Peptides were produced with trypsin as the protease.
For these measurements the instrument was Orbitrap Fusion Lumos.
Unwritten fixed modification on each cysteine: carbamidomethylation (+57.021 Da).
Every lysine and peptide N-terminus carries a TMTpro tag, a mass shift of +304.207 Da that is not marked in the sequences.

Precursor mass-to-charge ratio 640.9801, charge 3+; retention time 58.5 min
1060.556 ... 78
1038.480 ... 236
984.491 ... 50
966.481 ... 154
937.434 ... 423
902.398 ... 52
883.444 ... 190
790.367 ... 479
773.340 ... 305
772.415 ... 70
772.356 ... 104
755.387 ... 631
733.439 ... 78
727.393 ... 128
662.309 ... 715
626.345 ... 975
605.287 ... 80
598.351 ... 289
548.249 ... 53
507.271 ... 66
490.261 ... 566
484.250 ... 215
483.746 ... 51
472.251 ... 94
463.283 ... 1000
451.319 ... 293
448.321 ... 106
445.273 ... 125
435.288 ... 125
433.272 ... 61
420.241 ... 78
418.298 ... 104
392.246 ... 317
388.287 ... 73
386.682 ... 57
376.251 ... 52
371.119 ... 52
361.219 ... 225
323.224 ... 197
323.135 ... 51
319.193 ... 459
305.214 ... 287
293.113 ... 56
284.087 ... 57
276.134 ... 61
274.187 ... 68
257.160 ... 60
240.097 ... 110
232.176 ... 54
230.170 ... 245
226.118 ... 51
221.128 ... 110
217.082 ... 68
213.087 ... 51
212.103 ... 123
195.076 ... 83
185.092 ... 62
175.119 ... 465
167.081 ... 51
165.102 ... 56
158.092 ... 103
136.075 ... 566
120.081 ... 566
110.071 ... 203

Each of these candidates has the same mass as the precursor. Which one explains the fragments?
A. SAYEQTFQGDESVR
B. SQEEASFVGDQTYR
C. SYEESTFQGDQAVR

The answer is SAYEQTFQGDESVR, option A.

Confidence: 0.99
Peak annotations: 463.283 -> b2, 626.345 -> b3, 662.309 -> y6, 755.387 -> b4, 120.081 -> immonium F, 136.075 -> immonium Y, 490.261 -> y4, 790.367 -> y7, 175.119 -> y1, 937.434 -> y8, 392.246 -> b1, 773.340 -> y7-17, 598.351 -> a3, 305.214 -> whole tag, 1038.480 -> y9, 361.219 -> y3, 883.444 -> b5, 966.481 -> b6-18, 727.393 -> a4, 445.273 -> b2-18, 435.288 -> a2, 772.356 -> y7-18, 158.092 -> y1-17, 472.251 -> y4-18, 605.287 -> y5, 274.187 -> y2, 217.082 -> internal-ES, 276.134 -> internal-FQ, 257.160 -> y2-17, 386.682 -> y7-18^2, 293.113 -> internal-YE, 984.491 -> b6